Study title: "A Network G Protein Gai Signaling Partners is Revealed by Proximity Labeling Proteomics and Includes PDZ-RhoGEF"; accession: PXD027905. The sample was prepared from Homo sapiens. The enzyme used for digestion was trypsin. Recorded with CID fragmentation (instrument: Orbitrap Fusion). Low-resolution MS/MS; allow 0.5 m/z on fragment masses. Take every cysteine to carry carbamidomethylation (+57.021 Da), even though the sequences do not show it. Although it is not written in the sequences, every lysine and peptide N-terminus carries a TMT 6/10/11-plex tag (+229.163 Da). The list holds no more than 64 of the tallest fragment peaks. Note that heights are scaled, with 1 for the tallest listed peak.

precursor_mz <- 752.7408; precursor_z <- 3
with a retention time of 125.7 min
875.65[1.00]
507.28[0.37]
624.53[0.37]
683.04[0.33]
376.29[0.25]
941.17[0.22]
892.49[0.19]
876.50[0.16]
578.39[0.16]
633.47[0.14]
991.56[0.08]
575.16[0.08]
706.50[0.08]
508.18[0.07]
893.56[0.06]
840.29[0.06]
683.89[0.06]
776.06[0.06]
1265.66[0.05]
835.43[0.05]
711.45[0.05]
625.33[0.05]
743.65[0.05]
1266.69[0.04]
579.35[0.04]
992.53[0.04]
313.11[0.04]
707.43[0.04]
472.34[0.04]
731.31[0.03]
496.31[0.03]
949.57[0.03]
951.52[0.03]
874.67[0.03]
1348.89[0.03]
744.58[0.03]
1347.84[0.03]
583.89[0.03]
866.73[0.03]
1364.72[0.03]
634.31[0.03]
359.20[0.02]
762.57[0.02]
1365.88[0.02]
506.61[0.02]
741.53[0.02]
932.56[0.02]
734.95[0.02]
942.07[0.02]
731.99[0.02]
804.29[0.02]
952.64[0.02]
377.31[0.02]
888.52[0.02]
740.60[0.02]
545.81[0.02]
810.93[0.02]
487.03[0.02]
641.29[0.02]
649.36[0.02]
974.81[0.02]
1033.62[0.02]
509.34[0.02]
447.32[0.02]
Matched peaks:
376.29  y1
377.31  y1 iso1
496.31  y7^2+
507.28  y2
508.18  y2 iso1
578.39  y3
579.35  y3 iso1
583.89  b9^2+
624.53  b10-H2O^2+ or y10^2+
633.47  b10^2+
683.04  b11^2+
706.50  y4
707.43  y4 iso1
711.45  b12^2+
776.06  b13^2+
835.43  y5
875.65  b15^2+
892.49  y6
893.56  y6 iso1
941.17  b16^2+
951.52  b6
952.64  b6 iso1
991.56  y7
992.53  y7 iso1
1265.66  b10
1266.69  b10 iso1
1364.72  b11
1365.88  b11 iso1
Best hit: PSQVYFGGTVVGEQAMK - very high
Mass error: -0.9 ppm; Intensity explained: 77%; Bond coverage: 9 of 16; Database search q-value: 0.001; Protein match: Integrin alpha-6 (ITGA6, P23229); Residues: 844-860; Species: Homo sapiens